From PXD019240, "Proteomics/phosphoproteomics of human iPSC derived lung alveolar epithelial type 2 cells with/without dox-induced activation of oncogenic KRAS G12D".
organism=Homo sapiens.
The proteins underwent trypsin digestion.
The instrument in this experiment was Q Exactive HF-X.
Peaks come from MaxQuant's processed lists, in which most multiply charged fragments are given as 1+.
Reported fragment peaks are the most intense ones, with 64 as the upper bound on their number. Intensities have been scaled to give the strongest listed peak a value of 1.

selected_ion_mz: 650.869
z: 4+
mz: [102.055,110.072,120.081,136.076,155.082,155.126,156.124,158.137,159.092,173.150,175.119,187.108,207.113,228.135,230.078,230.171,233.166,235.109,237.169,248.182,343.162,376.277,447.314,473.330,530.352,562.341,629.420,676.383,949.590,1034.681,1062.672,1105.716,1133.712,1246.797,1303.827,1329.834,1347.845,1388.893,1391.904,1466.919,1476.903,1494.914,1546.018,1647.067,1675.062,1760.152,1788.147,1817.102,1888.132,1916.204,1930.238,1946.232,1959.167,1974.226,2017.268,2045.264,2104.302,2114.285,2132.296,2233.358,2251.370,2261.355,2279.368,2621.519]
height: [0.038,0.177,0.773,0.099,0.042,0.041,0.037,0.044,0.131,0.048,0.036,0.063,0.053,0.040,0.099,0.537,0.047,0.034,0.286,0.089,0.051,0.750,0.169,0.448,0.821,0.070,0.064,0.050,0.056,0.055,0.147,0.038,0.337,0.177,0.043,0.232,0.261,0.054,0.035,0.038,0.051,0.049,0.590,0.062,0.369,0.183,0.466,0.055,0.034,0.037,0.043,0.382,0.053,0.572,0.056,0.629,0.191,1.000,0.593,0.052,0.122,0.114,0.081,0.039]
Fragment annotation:
  376.277 y1+ +K[TMT6plex]
  447.314 y2+ +A
  562.341 y3+ +D
  676.383 y4+ +N
  949.590 b5+
  1062.672 b6+ +L
  1133.712 b7+ +A
  1246.797 b8+ +I
  1347.845 b9+ +T
  1494.914 b10+ +F
  1329.834 b9-H2O+
  1476.903 b10-H2O+
  1034.681 a6+
  1105.716 a7+
  1466.919 a10+
  629.420 int. TK[TMT6plex]GL
  102.055 E immonium
  120.081 F immonium
  230.171 cleaved tag
What it could be:
* [TMT6plex]-FGTK[TMT6plex]GLAITFVSDENDAK[TMT6plex] 99%
PTMs: a TMT 6/10/11-plex tag on the N-terminus, a TMT 6/10/11-plex tag on K4 and a TMT 6/10/11-plex tag on K18
Calculated monoisotopic mass: 2599.4466 Da
Intensity explained: 31%
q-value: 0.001